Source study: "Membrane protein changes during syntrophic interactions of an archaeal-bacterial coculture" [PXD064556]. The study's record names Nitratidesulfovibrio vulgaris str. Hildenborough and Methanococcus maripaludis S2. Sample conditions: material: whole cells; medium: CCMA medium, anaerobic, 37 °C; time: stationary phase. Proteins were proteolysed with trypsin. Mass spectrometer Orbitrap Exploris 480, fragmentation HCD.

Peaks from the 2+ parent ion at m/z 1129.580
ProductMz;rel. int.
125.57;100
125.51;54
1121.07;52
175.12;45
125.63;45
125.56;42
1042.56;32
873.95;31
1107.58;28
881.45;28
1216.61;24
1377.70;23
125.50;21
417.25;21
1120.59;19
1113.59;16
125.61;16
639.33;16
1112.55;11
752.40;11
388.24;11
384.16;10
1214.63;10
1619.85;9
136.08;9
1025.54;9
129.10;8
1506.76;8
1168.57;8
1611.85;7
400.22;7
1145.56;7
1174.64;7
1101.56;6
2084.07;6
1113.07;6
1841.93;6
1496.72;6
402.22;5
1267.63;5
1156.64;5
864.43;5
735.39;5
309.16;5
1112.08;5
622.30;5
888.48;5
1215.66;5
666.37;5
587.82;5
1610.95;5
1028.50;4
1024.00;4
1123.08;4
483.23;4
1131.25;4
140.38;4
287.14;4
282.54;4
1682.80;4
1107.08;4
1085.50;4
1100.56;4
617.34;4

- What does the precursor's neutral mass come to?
  2257.145 Da. Working: subtract the proton mass 1.00728 from the m/z, then multiply by 2.

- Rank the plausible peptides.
  1. GYYVRLEYTAPGATVAELER - 99%

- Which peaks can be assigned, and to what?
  {"136.08": "imm(Y)", "175.12": "y1", "287.14": "y2-NH3", "384.16": "b3", "400.22": "y3-NH3", "417.25": "y3", "483.23": "b4", "617.34": "y5", "622.30": "b5-NH3", "639.33": "b5", "735.39": "b6-NH3", "752.40": "b6", "864.43": "b7-NH3", "881.45": "b7", "888.48": "y8", "1025.54": "y10-NH3", "1042.56": "y10", "1113.59": "y11", "1120.59": "prec-H2O 2+", "1121.07": "prec-NH3 2+", "1145.56": "b9", "1214.63": "y12", "1216.61": "b10", "1377.70": "y13", "1506.76": "y14", "1619.85": "y15", "1841.93": "b17", "2084.07": "b19"}

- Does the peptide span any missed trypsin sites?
  The count is 1, after R5.

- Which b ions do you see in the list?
  b3, b4, b5, b6, b7, b9, b10, b17 and b19.

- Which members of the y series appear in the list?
  y1, y3, y5, y8, y10, y11, y12, y13, y14 and y15.

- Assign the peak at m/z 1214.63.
  Assignment for m/z 1214.63: y12, i.e. the last 12 residues (TAPGATVAELER), charge 1+.